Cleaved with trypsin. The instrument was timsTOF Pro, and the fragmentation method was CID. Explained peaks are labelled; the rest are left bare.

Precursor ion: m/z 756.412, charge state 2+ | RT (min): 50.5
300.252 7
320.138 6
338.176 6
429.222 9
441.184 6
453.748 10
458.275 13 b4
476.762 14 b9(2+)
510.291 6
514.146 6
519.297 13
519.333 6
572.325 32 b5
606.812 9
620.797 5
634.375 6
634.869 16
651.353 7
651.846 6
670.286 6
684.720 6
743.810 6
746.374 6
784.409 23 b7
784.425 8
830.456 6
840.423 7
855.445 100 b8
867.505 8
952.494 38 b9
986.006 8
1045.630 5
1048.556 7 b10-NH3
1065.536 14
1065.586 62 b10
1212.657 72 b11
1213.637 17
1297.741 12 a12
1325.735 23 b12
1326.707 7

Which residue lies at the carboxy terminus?
Alanine, i.e. A.

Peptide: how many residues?
14 residues long.

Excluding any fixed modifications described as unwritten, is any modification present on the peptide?
No reportable modification.

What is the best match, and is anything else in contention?
RSTLNPDAPLFIPA
Probability correct: 99%
Other possibilities: none in contention

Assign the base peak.
It is b8 at m/z 855.445: the first 8 residues (RSTLNPDA), charge 1+.

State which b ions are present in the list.
b4, b5, b7, b8, b9, b10, b11 and b12.